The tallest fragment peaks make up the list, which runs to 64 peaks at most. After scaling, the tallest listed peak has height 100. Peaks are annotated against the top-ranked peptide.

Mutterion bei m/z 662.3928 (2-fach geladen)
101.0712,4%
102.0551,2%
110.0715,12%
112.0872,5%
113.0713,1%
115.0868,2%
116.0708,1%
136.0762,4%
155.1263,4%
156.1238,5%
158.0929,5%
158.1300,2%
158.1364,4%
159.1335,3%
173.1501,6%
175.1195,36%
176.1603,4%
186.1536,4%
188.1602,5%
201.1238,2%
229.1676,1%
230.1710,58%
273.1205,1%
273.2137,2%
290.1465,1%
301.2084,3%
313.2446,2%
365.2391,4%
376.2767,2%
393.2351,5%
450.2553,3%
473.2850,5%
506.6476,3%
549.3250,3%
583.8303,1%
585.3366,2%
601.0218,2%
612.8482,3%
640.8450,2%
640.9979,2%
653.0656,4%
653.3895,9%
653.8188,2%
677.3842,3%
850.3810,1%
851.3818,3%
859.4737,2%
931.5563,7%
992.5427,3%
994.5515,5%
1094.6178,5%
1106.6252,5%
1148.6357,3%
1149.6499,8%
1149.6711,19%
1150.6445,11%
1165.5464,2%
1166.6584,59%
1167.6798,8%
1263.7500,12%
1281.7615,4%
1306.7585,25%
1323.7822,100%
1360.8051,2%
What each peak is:
y1 +R 175.1195
y2 +D 290.1465
y6 931.5563
b1 +[TMT6plex]-Y 393.2351
b2 +G 450.2553
b3 +V 549.3250
b4 +Q 677.3842
b6 +K[TMT6plex]D 1149.6711
y1-NH3 158.0929
y2-NH3 273.1205
a1 365.2391
precursor-H2O++ 653.3895
precursor 1323.7822
immonium Q 101.0712
immonium R-NH3 112.0872
immonium Y 136.0762
intact tag 230.1710
What it could be: {"[TMT6plex]-YGVQK[TMT6plex]DR": "firm, 99%"}
Molecular formula: C53[13C]8H100N14[15N]2O16
Bond coverage: 6 of 6
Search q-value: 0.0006
From protein: Src substrate cortactin (CTTN, Q14247)
Protein positions: 310-316
Taxon: Homo sapiens

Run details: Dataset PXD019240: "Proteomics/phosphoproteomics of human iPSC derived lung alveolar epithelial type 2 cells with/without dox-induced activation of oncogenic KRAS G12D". The biological material was derived from Homo sapiens. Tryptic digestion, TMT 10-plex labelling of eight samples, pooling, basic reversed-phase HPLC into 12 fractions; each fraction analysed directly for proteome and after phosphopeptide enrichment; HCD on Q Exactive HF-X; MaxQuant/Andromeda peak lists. The digest was prepared with trypsin. Note that the instrument was Q Exactive HF-X. Charge deconvolution was applied to those fragments whose charge was readable.